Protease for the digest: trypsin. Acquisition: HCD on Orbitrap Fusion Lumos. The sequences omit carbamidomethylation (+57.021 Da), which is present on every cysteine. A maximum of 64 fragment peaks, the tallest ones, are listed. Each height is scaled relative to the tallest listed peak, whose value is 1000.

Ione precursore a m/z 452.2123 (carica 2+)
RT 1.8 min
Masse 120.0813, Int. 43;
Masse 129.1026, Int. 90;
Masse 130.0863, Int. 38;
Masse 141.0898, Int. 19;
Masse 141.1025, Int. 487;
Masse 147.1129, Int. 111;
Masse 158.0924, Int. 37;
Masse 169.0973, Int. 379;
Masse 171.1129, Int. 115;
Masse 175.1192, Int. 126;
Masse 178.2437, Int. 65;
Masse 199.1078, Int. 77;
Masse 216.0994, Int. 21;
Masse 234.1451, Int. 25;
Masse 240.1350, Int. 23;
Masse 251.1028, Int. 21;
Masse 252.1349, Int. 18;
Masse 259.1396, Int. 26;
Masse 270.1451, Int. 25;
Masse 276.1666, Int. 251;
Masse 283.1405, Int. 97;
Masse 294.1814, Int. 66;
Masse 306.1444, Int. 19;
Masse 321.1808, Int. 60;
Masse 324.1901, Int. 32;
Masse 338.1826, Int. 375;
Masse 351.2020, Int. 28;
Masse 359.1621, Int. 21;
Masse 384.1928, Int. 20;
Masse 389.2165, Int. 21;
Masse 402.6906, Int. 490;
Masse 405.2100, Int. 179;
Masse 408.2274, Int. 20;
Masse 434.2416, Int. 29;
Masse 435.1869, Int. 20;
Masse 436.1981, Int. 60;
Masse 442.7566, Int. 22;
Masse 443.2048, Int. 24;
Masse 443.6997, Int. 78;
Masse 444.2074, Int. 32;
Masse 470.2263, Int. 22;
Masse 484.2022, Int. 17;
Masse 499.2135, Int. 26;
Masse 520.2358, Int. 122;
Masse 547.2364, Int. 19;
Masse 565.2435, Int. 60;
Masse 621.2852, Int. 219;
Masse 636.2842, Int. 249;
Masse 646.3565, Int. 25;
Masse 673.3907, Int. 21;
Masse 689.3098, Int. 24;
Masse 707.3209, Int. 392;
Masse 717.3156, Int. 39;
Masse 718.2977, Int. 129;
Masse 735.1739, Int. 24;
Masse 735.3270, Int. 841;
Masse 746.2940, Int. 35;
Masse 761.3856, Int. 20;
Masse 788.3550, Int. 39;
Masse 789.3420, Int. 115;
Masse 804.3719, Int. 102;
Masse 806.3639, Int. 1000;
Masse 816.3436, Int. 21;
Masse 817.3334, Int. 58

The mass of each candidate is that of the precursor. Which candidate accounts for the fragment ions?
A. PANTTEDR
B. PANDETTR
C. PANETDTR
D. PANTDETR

The answer is D. b and y ions matched to peaks: 8 for A, 7 for B, 7 for C and 10 for D.

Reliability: 99%
Identified fragments: [(141.1025, "a2"), (158.0924, "y1-NH3"), (169.0973, "b2"), (175.1192, "y1"), (216.0994, "internal NT"), (259.1396, "y2-NH3"), (276.1666, "y2"), (283.1405, "b3"), (359.1621, "y6-H2O++"), (405.2100, "y3"), (443.2048, "parent-H2O++"), (443.6997, "parent-NH3++"), (499.2135, "b5"), (520.2358, "y4"), (621.2852, "y5"), (717.3156, "y6-H2O"), (718.2977, "y6-NH3"), (735.3270, "y6"), (788.3550, "y7-H2O"), (789.3420, "y7-NH3"), (806.3639, "y7")]